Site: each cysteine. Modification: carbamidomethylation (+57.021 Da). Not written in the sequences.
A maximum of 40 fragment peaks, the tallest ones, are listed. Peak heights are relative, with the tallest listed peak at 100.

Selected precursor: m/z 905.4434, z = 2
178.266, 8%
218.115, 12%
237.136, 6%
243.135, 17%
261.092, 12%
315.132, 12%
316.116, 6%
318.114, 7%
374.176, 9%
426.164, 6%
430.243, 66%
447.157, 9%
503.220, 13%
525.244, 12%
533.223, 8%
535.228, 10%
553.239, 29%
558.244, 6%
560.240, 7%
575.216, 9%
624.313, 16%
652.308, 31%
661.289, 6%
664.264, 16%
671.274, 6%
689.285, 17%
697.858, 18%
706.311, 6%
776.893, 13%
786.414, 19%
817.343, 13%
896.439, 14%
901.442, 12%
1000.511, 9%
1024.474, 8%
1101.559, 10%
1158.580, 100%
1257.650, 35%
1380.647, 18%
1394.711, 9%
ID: AADGTHVGTVDQLDGPTR
Confidence: very strong, 99%
Share of listed intensity explained: 70%
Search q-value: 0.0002
From protein: Hypothetical conserved protein (RHE_CH02503, Q2K7A6)
Location: 15-32
Protein's organism: Rhizobium etli
Interpreted peaks: y11 at 1158.580, y4 at 430.243, y12 at 1257.650, b7 at 652.308, b6 at 553.239, y7 at 786.414, y13 2+ at 697.858, b14 at 1380.647, b13-H2O 2+ at 624.313, p-H2O 2+ at 896.439, y15 2+ at 776.893, a6 at 525.244, y8 at 901.442, b4 at 315.132, b6-H2O at 535.228, y10 at 1101.559, y13 at 1394.711, y9 at 1000.511, b11 at 1024.474, HV internal at 237.136

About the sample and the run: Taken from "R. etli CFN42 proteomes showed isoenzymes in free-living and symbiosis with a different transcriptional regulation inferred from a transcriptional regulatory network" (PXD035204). Sample: Rhizobium etli CFN 42. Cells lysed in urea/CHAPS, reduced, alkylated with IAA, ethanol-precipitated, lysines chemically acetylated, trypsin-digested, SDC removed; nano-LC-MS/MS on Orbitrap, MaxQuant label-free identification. Sample conditions: strain: CFN42; material: bacteroids from root nodules; setting: symbiosis with Phaseolus vulgaris; time: 18 days post-inoculation. Enzymatic digestion was performed using trypsin. Spectra were acquired by HCD fragmentation; the instrument was LTQ.